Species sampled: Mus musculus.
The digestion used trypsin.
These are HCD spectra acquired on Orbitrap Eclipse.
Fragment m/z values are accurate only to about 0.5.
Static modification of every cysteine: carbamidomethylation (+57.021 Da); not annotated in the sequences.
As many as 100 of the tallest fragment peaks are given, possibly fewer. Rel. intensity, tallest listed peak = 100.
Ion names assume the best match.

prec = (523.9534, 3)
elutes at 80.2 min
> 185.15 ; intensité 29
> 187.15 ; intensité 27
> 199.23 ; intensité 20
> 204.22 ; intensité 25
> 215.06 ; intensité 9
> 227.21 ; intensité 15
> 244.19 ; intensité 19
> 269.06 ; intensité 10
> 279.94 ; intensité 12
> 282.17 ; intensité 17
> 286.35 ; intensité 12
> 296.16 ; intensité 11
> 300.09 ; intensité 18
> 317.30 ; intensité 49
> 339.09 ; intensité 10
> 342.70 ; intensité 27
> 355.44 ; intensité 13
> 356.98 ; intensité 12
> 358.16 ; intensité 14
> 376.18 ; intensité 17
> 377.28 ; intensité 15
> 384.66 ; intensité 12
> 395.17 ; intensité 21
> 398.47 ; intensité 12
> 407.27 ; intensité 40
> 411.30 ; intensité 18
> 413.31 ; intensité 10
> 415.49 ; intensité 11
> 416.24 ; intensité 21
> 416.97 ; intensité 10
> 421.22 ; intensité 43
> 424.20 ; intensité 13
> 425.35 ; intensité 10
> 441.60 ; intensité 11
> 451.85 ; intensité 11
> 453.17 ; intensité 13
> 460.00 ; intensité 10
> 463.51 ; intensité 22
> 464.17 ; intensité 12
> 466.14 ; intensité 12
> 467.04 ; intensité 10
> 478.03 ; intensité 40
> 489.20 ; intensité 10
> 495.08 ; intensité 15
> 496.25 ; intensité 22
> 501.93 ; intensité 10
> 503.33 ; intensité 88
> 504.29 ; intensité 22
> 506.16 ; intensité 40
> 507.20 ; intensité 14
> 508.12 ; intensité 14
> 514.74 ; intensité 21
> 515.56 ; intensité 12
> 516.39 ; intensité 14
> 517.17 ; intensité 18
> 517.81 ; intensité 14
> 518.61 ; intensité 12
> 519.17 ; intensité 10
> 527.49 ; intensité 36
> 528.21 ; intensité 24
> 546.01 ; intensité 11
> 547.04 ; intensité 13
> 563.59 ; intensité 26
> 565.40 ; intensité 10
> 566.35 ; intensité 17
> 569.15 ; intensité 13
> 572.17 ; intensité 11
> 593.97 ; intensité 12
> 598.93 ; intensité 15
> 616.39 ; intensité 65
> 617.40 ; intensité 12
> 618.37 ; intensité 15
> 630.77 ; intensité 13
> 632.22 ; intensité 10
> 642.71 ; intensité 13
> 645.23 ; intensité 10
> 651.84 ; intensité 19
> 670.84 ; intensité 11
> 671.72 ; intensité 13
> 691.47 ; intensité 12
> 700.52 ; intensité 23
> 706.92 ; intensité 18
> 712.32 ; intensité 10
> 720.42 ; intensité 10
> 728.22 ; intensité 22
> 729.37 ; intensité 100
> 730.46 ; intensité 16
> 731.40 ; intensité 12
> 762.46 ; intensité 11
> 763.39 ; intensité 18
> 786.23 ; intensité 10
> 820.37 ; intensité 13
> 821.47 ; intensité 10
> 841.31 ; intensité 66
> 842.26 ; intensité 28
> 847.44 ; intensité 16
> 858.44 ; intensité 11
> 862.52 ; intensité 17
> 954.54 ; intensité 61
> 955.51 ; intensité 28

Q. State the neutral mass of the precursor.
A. In daltons, 1568.838, from (m/z − 1.00728) × 3.

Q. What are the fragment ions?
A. 204.22 = y2, 317.30 = y3, 416.24 = y4, 421.22 = b7^2+, 478.03 = b8^2+, 503.33 = y5, 504.29 = y5 isotope, 565.40 = b5, 616.39 = y6, 617.40 = y6 isotope, 651.84 = y11^2+, 700.52 = y12^2+, 712.32 = b6 or b13^2+, 729.37 = y7 or y13^2+, 841.31 = b7, 842.26 = b7 isotope, 858.44 = y8, 954.54 = b8, 955.51 = b8 isotope

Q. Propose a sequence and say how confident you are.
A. IGPHCFELLSVLGK [0.99]

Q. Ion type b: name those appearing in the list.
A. b5, b7 and b8.

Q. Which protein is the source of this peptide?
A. Ribosomal protein S6 kinase beta-2 (Rps6kb2, Q9Z1M4), residues 62 to 75.